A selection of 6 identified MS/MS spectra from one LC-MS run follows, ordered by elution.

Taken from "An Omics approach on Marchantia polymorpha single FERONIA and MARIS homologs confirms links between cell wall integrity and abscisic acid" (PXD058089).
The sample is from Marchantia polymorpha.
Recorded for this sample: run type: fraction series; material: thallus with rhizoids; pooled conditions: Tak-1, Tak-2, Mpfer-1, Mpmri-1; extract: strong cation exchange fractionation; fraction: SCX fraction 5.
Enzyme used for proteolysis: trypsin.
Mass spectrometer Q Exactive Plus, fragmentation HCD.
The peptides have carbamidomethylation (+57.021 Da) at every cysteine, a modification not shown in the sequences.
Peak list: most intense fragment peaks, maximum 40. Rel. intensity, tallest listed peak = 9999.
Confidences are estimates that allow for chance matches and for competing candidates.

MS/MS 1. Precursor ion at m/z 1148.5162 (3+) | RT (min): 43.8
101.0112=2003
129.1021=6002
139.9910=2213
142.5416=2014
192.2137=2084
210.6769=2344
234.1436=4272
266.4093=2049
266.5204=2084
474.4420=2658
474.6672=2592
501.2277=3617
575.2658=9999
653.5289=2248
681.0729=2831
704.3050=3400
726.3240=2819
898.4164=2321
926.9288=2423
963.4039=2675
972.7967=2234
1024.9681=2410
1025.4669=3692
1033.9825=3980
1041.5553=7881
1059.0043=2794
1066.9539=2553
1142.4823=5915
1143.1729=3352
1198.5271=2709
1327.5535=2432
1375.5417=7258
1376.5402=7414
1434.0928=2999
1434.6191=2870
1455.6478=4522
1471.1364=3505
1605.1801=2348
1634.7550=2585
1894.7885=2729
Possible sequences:
1. KNEEPQTAGENEKPVEASQPEADMQEPEDSK via the M+2 peak 90%
Fragment ions: [(234.14, "y2"), (575.27, "y5"), (704.31, "y6"), (963.40, "y8"), (1375.54, "y12"), (1471.14, "y27²⁺"), (501.23, "b4"), (726.32, "b6"), (898.42, "b8"), (1198.53, "b11"), (1327.55, "b12"), (1455.65, "b13"), (1033.98, "b19²⁺"), (129.10, "y1-H2O"), (1634.76, "b15-NH3"), (1024.97, "b19-H2O²⁺"), (1025.47, "b19-NH3²⁺"), (1376.54, "y12 isotope")]

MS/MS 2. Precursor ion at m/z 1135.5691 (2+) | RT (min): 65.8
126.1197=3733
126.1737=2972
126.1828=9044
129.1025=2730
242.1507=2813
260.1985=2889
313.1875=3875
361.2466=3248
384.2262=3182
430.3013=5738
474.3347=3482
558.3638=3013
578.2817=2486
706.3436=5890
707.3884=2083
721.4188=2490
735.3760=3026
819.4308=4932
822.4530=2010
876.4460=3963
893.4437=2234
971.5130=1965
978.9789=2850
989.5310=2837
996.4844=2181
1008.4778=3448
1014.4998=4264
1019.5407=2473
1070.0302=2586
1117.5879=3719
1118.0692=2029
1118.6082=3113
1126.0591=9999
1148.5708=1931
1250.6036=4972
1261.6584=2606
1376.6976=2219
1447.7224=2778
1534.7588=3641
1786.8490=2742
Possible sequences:
1. LQAAVDHSADLESQNSELTLK via the M+1 peak 99%
Fragment ions: [(260.20, "y2"), (361.25, "y3"), (474.33, "y4"), (1019.54, "y9"), (1148.57, "y10"), (1261.66, "y11"), (1376.70, "y12"), (1447.72, "y13"), (1534.76, "y14"), (1786.85, "y16"), (978.98, "y18²⁺"), (1014.50, "y19²⁺"), (242.15, "b2"), (313.19, "b3"), (384.23, "b4"), (735.38, "b7"), (893.44, "b9"), (1008.48, "b10"), (1250.60, "b12"), (129.10, "y1-H2O"), (1070.03, "y20-NH3²⁺"), (996.48, "b19-H2O²⁺"), (707.39, "a7"), (1126.06, "precursor-H2O²⁺")]

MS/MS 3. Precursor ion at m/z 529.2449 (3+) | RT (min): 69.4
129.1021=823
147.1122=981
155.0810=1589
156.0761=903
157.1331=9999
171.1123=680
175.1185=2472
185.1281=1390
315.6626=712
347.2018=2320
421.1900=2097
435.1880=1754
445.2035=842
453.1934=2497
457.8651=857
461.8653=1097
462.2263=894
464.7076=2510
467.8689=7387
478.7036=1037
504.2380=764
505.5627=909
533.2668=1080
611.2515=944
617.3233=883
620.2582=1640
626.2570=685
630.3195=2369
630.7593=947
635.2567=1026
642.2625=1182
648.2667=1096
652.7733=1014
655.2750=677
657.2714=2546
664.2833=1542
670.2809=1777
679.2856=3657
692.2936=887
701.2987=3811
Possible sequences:
1. ALPTFTAESPADATR, carrying a calcium ion in place of two protons (+37.947 Da) at an undetermined site 90%
Fragment ions: [(175.12, "y1"), (347.20, "y3"), (462.23, "y4"), (533.27, "y5"), (630.32, "y6"), (315.66, "y6²⁺"), (652.77, "y12²⁺"), (701.30, "y13²⁺"), (467.87, "y13³⁺"), (505.56, "y14³⁺"), (185.13, "b2"), (445.20, "y4-NH3"), (692.29, "y13-H2O²⁺"), (157.13, "a2")]

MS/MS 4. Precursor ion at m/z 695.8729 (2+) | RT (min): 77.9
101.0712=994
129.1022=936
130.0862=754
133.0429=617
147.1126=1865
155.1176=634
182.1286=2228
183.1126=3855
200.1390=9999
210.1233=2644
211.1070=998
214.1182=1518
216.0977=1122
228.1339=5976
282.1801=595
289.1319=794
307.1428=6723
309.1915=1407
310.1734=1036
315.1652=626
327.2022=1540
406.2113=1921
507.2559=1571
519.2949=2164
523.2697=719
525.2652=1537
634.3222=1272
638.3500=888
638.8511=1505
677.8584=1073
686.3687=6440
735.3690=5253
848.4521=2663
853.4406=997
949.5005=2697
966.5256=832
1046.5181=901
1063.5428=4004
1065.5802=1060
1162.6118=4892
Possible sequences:
1. QVVNTITDLVCK via the M+1 peak 99%
Fragment ions: [(147.11, "y1"), (307.14, "y2"), (406.21, "y3"), (519.29, "y4"), (634.32, "y5"), (735.37, "y6"), (848.45, "y7"), (949.50, "y8"), (1063.54, "y9"), (1162.61, "y10"), (228.13, "b2"), (327.20, "b3"), (129.10, "y1-H2O"), (130.09, "y1-NH3"), (289.13, "y2-H2O"), (1046.52, "y9-NH3"), (523.27, "y9-H2O²⁺"), (210.12, "b2-H2O"), (211.11, "b2-NH3"), (309.19, "b3-H2O"), (310.17, "b3-NH3"), (525.27, "b5-NH3"), (638.35, "b6-NH3"), (853.44, "b8-H2O"), (966.53, "b9-H2O"), (101.07, "a1"), (200.14, "a2"), (686.37, "precursor-H2O²⁺"), (214.12, "int(VN)"), (216.10, "int(NT)"), (315.17, "int(VNT)"), (133.04, "imm C(cam)")]

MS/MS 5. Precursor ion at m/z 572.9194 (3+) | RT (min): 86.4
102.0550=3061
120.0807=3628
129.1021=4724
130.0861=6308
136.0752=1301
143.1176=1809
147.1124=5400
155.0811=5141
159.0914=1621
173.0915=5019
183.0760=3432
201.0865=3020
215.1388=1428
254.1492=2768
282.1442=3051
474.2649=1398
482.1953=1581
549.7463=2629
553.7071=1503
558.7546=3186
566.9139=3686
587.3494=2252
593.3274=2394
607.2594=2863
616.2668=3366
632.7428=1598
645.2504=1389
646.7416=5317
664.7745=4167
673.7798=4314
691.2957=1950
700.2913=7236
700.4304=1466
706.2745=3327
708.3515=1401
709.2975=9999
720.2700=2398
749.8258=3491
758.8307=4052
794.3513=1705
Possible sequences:
1. EAVADDAWLDGEFIK, carrying a calcium ion in place of two protons (+37.947 Da) at an undetermined site 90%
Fragment ions: [(147.11, "y1"), (593.33, "y5"), (708.35, "y6"), (616.27, "y10²⁺"), (673.78, "y11²⁺"), (709.30, "y12²⁺"), (758.83, "y13²⁺"), (794.35, "y14²⁺"), (201.09, "b2"), (129.10, "y1-H2O"), (130.09, "y1-NH3"), (607.26, "y10-H2O²⁺"), (664.77, "y11-H2O²⁺"), (700.29, "y12-H2O²⁺"), (749.83, "y13-H2O²⁺"), (183.08, "b2-H2O"), (282.14, "b3-H2O"), (102.06, "a1"), (173.09, "a2"), (566.91, "precursor-H2O³⁺"), (120.08, "imm F"), (159.09, "imm W")]

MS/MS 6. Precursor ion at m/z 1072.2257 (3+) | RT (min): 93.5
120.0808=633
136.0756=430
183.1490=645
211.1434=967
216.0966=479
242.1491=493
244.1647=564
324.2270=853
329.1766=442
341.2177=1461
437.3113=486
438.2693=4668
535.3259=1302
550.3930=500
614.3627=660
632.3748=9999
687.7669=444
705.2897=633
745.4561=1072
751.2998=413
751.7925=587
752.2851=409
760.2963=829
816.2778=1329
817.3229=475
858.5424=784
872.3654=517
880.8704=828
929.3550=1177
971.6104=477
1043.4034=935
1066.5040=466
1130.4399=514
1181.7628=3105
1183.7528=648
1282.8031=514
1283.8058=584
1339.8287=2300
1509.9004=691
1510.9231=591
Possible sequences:
1. SDM[+15.9949]HDDVLNSSSSQIAGLGTPLLLLPPPPPK via the M+2 peak 90%
2. SDMH[+15.9949]DDVLNSSSSQIAGLGTPLLLLPPPPPK via the M+2 peak 5%
The peaks do not settle the modification site.
Fragment ions (first sequence): [(244.16, "y2"), (341.22, "y3"), (438.27, "y4"), (535.33, "y5"), (632.37, "y6"), (745.46, "y7"), (858.54, "y8"), (1181.76, "y11"), (1282.80, "y12"), (1339.83, "y13"), (816.28, "b7"), (929.36, "b8"), (1043.40, "b9"), (1130.44, "b10"), (760.30, "b14²⁺"), (880.87, "b17²⁺"), (752.29, "b7-CH4SO"), (687.77, "b13-NH3²⁺"), (751.30, "b14-H2O²⁺"), (751.79, "b14-NH3²⁺"), (872.37, "b17-NH3²⁺"), (183.15, "int(PL-CO)"), (211.14, "int(PL)"), (216.10, "int(SQ)"), (242.15, "int(QI)"), (324.23, "int(PLL)"), (437.31, "int(PLLL)"), (550.39, "int(PLLLL)"), (1283.81, "y12 isotope")]